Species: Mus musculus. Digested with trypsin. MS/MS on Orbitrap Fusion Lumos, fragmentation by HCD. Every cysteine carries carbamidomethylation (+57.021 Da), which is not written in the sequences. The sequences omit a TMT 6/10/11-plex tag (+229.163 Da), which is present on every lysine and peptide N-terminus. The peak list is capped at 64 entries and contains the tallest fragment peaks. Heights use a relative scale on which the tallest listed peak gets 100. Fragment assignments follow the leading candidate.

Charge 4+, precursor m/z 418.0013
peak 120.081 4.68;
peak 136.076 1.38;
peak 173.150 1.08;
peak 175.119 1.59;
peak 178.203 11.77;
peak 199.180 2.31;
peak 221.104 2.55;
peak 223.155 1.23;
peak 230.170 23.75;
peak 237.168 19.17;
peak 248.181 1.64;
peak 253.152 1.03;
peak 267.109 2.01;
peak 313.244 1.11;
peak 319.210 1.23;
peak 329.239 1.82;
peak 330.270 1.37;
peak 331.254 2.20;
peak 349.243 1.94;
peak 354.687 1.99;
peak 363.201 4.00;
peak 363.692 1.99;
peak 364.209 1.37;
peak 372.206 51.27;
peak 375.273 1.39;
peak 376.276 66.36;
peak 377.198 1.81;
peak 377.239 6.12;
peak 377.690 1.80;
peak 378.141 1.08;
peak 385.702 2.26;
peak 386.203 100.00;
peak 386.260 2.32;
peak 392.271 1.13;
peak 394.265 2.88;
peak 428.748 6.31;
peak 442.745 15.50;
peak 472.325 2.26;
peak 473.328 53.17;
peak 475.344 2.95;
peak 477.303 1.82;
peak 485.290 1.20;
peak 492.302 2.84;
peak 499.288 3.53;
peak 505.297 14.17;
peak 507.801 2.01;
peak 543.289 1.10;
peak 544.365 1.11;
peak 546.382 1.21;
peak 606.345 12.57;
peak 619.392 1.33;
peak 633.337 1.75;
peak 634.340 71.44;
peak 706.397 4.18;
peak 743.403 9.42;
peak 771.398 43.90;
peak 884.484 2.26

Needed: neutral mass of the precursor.
With 1.00728 as the proton mass, (m/z − 1.00728) × 4 = 1667.976 Da.

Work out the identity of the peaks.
{"376.28": "y(1)", "473.33": "y(2)", "237.17": "y(2)^2", "544.37": "y(3)", "377.24": "b(1)", "505.30": "b(2)", "634.34": "b(3)", "771.40": "b(4)", "386.20": "b(4)^2", "884.48": "b(5)", "442.75": "b(5)^2", "499.29": "b(6)^2", "377.20": "b(4)-H2O^2", "377.69": "b(4)-NH3^2", "349.24": "a(1)", "477.30": "a(2)", "606.35": "a(3)", "743.40": "a(4)", "267.11": "int(EH)", "120.08": "imm F", "230.17": "tag ion"}

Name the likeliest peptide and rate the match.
{"FQEHIIQAPK": "99%"}

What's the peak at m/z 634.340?
Ion b(3) is the peak at m/z 634.340: the first 3 residues (FQE), charge 1+.

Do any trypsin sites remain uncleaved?
No.